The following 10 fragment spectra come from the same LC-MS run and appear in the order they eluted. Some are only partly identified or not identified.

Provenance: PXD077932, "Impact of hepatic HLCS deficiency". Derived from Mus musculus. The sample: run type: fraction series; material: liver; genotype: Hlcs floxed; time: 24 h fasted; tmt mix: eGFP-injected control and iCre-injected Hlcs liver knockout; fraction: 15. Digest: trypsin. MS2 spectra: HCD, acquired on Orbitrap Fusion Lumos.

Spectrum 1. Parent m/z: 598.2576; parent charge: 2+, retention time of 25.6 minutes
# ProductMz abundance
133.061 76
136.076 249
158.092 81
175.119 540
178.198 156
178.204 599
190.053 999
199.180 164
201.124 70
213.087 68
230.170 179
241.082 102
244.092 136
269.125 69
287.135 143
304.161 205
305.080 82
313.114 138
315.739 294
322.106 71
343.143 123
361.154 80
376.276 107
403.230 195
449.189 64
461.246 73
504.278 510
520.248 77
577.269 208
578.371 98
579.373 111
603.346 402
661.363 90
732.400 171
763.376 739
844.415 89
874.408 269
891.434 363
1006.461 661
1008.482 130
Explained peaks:
| m/z | ion |
|---|---|
| 175.119 | y1 |
| 304.161 | y2 |
| 403.230 | y3 |
| 504.278 | y4 |
| 603.346 | y5 |
| 763.376 | y6 |
| 891.434 | y7 |
| 1006.461 | y8 |
| 190.053 | b1 |
| 305.080 | b2 |
| 158.092 | y1-NH3 |
| 287.135 | y2-NH3 |
| 874.408 | y7-NH3 |
| 241.082 | b2-CH4SO |
| 201.124 | int(VT) |
| 244.092 | int(DQ) |
| 343.143 | int(C(cam)VT-H2O) |
| 361.154 | int(C(cam)VT) |
Best hit: (ac)-M(ox)DQC(cam)VTVER [very strong]

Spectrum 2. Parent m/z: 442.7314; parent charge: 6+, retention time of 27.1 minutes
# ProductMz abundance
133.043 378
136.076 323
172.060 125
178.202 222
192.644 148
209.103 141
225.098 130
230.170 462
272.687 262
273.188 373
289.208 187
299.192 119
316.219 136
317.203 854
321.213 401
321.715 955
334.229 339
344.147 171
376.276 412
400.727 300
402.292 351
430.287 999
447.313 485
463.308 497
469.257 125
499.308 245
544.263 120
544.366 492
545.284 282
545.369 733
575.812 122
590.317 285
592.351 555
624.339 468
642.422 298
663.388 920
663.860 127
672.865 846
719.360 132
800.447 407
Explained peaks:
| m/z | ion |
|---|---|
| 376.276 | y1 |
| 463.308 | y2 |
| 592.351 | y3 |
| 663.388 | y4 |
| 800.447 | y5 |
| 400.727 | y5 2+ |
| 469.257 | y6 2+ |
| 575.812 | y9 2+ |
| 624.339 | y10 2+ |
| 672.865 | y11 2+ |
| 317.203 | b1 |
| 430.287 | b2 |
| 590.317 | b3 |
| 719.360 | b4 |
| 663.860 | y11-H2O 2+ |
| 289.208 | a1 |
| 402.292 | a2 |
| 209.103 | int(AH) |
| 225.098 | int(SH) |
| 545.284 | int(PPAAAH) |
| 133.043 | imm. C(cam) |
| 230.170 | whole tag |
Best hit: (tmt)-SIC(cam)EQVSHHPPAAAHHAESK(tmt) [very strong]

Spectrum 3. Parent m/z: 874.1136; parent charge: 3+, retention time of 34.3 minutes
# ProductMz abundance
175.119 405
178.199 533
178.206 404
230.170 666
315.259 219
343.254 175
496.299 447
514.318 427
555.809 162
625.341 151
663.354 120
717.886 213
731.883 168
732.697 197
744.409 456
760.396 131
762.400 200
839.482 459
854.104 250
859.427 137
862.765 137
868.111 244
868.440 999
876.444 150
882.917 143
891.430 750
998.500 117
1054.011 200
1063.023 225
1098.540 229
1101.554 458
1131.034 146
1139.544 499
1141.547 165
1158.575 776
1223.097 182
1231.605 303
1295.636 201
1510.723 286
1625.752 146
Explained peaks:
| m/z | ion |
|---|---|
| 175.119 | y1 |
| 496.299 | y4 |
| 625.341 | y5 |
| 762.400 | y6 |
| 876.444 | y7 |
| 1101.554 | y9 |
| 1158.575 | y10 |
| 1295.636 | y11 |
| 1510.723 | y13 |
| 1625.752 | y14 |
| 891.430 | y15 2+ |
| 1054.011 | y18 2+ |
| 1139.544 | y20 2+ |
| 343.254 | b1 |
| 514.318 | b3 |
| 839.482 | b6 |
| 555.809 | b8 2+ |
| 663.354 | b10 2+ |
| 731.883 | b11 2+ |
| 760.396 | b12 2+ |
| 998.500 | b16 2+ |
| 1063.023 | b17 2+ |
| 1098.540 | b18 2+ |
| 1141.547 | y10-NH3 |
| 882.917 | y15-NH3 2+ |
| 1131.034 | y20-NH3 2+ |
| 315.259 | a1 |
| 868.111 | precursor-H2O 3+ |
| 868.440 | precursor-NH3 3+ |
| 230.170 | whole tag |
Best hit: (tmt)-IGNPLDRDTNHGPQNHEAHLR [very strong]

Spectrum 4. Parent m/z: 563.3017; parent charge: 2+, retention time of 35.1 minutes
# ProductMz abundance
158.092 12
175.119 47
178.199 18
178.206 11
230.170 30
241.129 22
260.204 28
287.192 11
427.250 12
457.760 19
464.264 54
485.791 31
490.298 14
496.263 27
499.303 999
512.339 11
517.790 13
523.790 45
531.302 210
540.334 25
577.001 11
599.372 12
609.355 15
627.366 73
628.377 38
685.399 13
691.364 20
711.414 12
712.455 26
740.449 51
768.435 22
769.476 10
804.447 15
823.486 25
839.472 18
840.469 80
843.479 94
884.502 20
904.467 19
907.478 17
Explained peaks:
| m/z | ion |
|---|---|
| 175.119 | y1 |
| 287.192 | b1 |
| 691.364 | b5 |
| 804.447 | b6 |
| 158.092 | y1-NH3 |
| 628.377 | y6-CH4SO |
| 427.250 | b3-CH4SO |
| 540.334 | b4-CH4SO |
| 627.366 | b5-CH4SO |
| 740.449 | b6-CH4SO |
| 531.302 | precursor-CH4SO 2+ |
| 230.170 | whole tag |
Best hit: (tmt)-GM(ox)GLSLM(ox)R [strong]

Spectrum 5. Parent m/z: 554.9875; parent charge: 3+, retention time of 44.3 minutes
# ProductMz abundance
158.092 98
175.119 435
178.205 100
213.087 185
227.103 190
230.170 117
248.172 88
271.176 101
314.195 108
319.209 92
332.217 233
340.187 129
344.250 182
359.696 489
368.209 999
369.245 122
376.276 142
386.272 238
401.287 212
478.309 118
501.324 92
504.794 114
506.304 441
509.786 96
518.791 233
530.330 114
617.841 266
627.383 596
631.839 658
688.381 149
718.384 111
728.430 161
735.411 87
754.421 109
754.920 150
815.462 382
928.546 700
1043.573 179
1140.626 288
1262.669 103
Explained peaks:
| m/z | ion |
|---|---|
| 175.119 | y1 |
| 401.287 | y3 |
| 530.330 | y4 |
| 627.383 | y5 |
| 314.195 | y5 2+ |
| 728.430 | y6 |
| 815.462 | y7 |
| 928.546 | y8 |
| 1043.573 | y9 |
| 1140.626 | y10 |
| 386.272 | b1 |
| 735.411 | b4 |
| 368.209 | b4 2+ |
| 518.791 | b7 2+ |
| 1262.669 | b9 |
| 631.839 | b9 2+ |
| 688.381 | b10 2+ |
| 158.092 | y1-NH3 |
| 271.176 | y2-NH3 |
| 506.304 | b2-NH3 |
| 718.384 | b4-NH3 |
| 359.696 | b4-NH3 2+ |
| 509.786 | b7-H2O 2+ |
| 213.087 | int(PD) |
| 227.103 | int(PE) |
| 340.187 | int(PEL) |
| 230.170 | whole tag |
Best hit: (tmt)-RHPDLSTPELLR [very strong]

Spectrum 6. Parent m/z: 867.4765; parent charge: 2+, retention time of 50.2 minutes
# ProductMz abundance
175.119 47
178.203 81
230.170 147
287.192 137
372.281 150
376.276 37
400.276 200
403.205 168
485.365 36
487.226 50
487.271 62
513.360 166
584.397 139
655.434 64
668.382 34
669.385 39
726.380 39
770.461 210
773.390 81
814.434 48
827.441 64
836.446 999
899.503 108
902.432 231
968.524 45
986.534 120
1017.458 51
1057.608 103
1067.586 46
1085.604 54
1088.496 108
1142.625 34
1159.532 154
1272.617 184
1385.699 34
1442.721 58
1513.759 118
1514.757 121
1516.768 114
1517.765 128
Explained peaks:
| m/z | ion |
|---|---|
| 376.276 | y1 |
| 668.382 | y3 |
| 487.271 | b3 |
| 230.170 | whole tag |
Best hit: (tmt)-AADTHLIDYEK(tmt) [weak]; or (tmt)-AEM(ox)THSK(tmt)SGRR [very weak]
The fragments do not clearly separate these candidates.
Likely also present: (tmt)-GILAADESVGTM(ox)GNR [z=2] - y1 175.119, b2 400.276, b3 513.360, b4 584.397, b5 655.434, b6 770.461, b7 899.503, b8 986.534, b9 1085.604, b10 1142.625

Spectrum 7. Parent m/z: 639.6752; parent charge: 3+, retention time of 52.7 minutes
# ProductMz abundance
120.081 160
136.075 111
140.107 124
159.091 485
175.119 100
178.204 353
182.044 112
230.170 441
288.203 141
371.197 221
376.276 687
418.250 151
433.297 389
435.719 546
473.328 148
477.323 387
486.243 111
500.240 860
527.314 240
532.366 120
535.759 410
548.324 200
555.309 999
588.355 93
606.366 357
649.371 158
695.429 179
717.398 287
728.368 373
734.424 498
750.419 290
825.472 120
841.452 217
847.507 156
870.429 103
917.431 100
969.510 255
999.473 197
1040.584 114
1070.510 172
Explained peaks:
| m/z | ion |
|---|---|
| 376.276 | y1 |
| 477.323 | y2 |
| 606.366 | y3 |
| 734.424 | y4 |
| 847.507 | y5 |
| 418.250 | b2 |
| 555.309 | b3 |
| 371.197 | b4 2+ |
| 870.429 | b5 |
| 435.719 | b5 2+ |
| 999.473 | b6 |
| 500.240 | b6 2+ |
| 1070.510 | b7 |
| 535.759 | b7 2+ |
| 588.355 | y3-H2O |
| 717.398 | y4-NH3 |
| 527.314 | a3 |
| 159.091 | imm. W |
| 230.170 | whole tag |
Best hit: (tmt)-TSHWEEAIQETK(tmt) [very strong]

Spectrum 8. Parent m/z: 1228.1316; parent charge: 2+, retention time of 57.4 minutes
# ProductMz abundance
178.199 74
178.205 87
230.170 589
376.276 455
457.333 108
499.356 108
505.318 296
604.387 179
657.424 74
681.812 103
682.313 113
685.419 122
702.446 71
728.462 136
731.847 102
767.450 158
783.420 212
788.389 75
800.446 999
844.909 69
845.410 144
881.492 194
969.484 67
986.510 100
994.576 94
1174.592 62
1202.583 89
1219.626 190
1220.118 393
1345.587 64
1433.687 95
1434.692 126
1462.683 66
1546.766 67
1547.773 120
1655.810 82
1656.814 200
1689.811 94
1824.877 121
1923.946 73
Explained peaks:
| m/z | ion |
|---|---|
| 376.276 | y1 |
| 505.318 | y2 |
| 604.387 | y3 |
| 767.450 | y4 |
| 881.492 | y5 |
| 994.576 | y6 |
| 1655.810 | y12 |
| 499.356 | b2 |
| 685.419 | b4 |
| 800.446 | b5 |
| 986.510 | b7 |
| 1202.583 | b9 |
| 681.812 | b10 2+ |
| 844.909 | b13 2+ |
| 783.420 | b5-NH3 |
| 969.484 | b7-NH3 |
| 1345.587 | b10-NH3 |
| 657.424 | a4 |
| 1174.592 | a9 |
| 1219.626 | precursor-NH3 2+ |
| 230.170 | whole tag |
| 682.313 | b10 2+ 13C |
| 1220.118 | precursor-NH3 2+ 13C |
Best hit: (tmt)-LRGEDGESEC(cam)VINYVEK(tmt) [very strong]

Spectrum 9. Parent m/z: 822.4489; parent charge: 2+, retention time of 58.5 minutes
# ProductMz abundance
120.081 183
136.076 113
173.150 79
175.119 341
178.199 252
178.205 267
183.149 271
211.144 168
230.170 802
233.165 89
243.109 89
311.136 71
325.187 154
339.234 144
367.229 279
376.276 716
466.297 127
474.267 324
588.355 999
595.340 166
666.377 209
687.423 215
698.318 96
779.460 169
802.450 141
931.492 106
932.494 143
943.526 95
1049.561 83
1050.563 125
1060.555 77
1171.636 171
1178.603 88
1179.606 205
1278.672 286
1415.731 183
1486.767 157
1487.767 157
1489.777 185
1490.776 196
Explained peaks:
| m/z | ion |
|---|---|
| 175.119 | y1 |
| 474.267 | y4 |
| 1049.561 | y9 |
| 1178.603 | y10 |
| 367.229 | b1 |
| 466.297 | b2 |
| 595.340 | b3 |
| 666.377 | b4 |
| 779.460 | b5 |
| 339.234 | a1 |
| 136.076 | imm. Y |
| 230.170 | whole tag |
Best hit: (tmt)-HVEAIYIDIADR [very strong]

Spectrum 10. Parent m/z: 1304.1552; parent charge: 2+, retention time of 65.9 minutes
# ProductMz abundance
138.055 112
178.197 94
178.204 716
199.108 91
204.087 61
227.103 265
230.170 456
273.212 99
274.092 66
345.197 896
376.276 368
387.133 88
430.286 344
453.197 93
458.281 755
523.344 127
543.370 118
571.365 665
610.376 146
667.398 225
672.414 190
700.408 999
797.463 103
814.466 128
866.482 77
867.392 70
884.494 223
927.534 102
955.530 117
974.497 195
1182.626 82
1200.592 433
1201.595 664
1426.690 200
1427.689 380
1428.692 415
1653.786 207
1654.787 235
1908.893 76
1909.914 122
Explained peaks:
| m/z | ion |
|---|---|
| 376.276 | y1 |
| 523.344 | y2 |
| 610.376 | y3 |
| 667.398 | y4 |
| 814.466 | y5 |
| 974.497 | y6 |
| 1200.592 | y8 |
| 1426.690 | y10 |
| 345.197 | b1 |
| 458.281 | b2 |
| 571.365 | b3 |
| 700.408 | b4 |
| 797.463 | b5 |
| 884.494 | b6 |
| 955.530 | b7 |
| 866.482 | b6-H2O |
| 430.286 | a2 |
| 543.370 | a3 |
| 672.414 | a4 |
| 927.534 | a7 |
| 199.108 | int(EP-CO) |
| 227.103 | int(EP) |
| 387.133 | int(PEC(cam)) |
| 453.197 | int(PEPE) |
| 230.170 | whole tag |
Best hit: (tmt)-DILEPSAPEPEPEC(cam)FGSFK(tmt) [very strong]